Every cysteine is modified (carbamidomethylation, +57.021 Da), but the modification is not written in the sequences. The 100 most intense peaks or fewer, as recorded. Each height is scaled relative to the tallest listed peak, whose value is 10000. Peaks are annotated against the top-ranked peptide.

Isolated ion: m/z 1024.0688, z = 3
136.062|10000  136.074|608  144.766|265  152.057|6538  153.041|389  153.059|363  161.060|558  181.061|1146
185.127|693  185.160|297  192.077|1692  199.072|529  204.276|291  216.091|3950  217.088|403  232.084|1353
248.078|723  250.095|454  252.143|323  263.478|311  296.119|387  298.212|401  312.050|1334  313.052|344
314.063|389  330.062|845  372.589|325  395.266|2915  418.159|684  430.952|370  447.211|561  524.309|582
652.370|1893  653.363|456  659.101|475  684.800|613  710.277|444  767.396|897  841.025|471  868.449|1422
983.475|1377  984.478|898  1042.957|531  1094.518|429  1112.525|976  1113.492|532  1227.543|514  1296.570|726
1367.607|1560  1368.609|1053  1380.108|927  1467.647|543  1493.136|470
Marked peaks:
imm(Y) 136.074
y1 185.127
b2-NH3 199.072
y2 298.212
y3 395.266
b4 418.159
y4 524.309
y5 652.370
y5 13C 653.363
b12(2+) 710.277
y6 767.396
y7 868.449
y8 983.475
y8 13C 984.478
y9-H2O 1094.518
y9 1112.525
y10 1227.543
y11-H3PO4 1296.570
y12-H3PO4 1367.607
y12-H3PO4 13C 1368.609
Peptide: SQSDLDDQHDYDSVAS(ph)DEDTDQEPLR(+10)
Conf.: good, 95%
Lower-ranked matches: -
Molecular formula: C113[13C]6H179N30[15N]4O59P
Explained intensity: 33%
Bond coverage: 12 of 25
Source protein: ARF GTPase-activating protein GIT1 (GIT1, Q9Y2X7)
Protein's organism: Homo sapiens
Neutral mass: 3069.185 Da
Order taken from the database: S1-D4, L5-D12, S13-S16

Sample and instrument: Sample from Homo sapiens. MS used: Orbitrap Fusion.